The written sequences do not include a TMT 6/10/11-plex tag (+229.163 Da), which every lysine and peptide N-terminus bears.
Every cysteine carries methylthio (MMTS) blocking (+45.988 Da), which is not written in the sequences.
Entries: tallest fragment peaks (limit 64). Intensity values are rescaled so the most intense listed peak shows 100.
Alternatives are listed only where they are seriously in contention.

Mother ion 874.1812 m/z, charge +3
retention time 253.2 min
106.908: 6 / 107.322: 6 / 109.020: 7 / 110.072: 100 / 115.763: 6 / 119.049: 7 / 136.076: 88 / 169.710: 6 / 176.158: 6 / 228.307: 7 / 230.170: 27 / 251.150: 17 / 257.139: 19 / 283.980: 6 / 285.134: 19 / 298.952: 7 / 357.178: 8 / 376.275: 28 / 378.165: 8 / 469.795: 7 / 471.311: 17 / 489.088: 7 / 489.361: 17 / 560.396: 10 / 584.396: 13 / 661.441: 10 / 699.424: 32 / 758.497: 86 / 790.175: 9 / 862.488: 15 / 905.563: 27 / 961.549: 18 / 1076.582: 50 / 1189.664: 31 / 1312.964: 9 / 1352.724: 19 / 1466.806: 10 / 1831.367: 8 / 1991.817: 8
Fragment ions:
imm. H 110.072
imm. Y 136.076
y5 758.497
b7 1076.582
b4 699.424
b8 1189.664
y1 376.275
cleaved tag 230.170
y6 905.563
internal-HF 285.134
internal-HF-28 257.139
b9 1352.724
b6 961.549
y2 489.361
b2 471.311
internal-IH 251.150
b5 862.488
b3 584.396
y4 661.441
y3 560.396
internal-DYV 378.165
internal-QLD 357.178
Rank 1: LQLDYVDLYIIHFPTALK, probability 0.99
Theoretical neutral mass: 2619.5082 Da | Bond coverage: 14 of 17 | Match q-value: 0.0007 | Precursor neutral mass: 2619.522 Da

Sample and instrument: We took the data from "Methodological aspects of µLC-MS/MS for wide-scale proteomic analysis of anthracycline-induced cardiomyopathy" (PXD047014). Organism: Oryctolagus cuniculus. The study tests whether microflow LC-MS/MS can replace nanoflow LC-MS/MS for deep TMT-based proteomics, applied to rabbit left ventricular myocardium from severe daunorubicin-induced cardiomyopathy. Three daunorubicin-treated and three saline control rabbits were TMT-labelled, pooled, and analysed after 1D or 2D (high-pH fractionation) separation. Sample conditions: strain: New Zealand White; material: left ventricular myocardium; tmt channels: daunorubicin-treated and saline control, 3 animals each. Digestion enzyme: trypsin. Fragment spectra were generated by HCD and measured on Q Exactive.